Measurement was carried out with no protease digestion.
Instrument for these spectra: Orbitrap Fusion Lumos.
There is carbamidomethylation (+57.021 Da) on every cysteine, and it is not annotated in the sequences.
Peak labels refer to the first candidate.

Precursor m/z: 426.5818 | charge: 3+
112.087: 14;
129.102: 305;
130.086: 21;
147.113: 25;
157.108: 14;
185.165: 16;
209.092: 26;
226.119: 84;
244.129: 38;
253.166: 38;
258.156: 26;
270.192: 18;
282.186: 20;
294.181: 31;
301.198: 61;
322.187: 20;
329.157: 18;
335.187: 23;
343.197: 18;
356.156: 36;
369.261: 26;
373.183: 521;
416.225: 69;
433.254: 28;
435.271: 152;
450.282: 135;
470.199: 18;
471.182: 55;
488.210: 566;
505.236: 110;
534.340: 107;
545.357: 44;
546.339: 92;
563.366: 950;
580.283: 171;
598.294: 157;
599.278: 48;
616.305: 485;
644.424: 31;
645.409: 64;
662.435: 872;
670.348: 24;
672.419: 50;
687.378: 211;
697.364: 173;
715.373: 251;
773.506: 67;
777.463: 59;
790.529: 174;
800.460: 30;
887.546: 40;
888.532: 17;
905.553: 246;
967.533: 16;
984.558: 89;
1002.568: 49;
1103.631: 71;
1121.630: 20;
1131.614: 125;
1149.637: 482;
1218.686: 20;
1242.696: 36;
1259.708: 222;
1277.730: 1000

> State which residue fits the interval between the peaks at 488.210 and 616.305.
Gap: 128.095 | Match: lysine (K) | Residue mass: 128.095

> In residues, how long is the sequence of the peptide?
10 residues.

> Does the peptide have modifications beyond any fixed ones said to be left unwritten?
No, nothing to report.

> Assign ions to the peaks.
147.113	y1
294.181	y2
450.282	y3
563.366	y4
282.186	y4^2
662.435	y5
790.529	y6
905.553	y7
1121.630	y9
258.156	b2
373.183	b3
488.210	b4
616.305	b5
715.373	b6
984.558	b8
129.102	y1-H2O
130.086	y1-NH3
433.254	y3-NH3
545.357	y4-H2O
546.339	y4-NH3
645.409	y5-NH3
773.506	y6-NH3
887.546	y7-H2O
888.532	y7-NH3
1002.568	y8-H2O
356.156	b3-NH3
470.199	b4-H2O
471.182	b4-NH3
598.294	b5-H2O
599.278	b5-NH3
697.364	b6-H2O
967.533	b8-NH3
687.378	a6
1277.730	precursor
244.129	int(DK)
270.192	int(IR)
343.197	int(DKV)
369.261	int(VIR)
112.087	imm. R-NH3

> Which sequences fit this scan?
RTDDKVIRFK
Confidence: firm, 99%

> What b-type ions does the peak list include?
b2, b3, b4, b5, b6 and b8.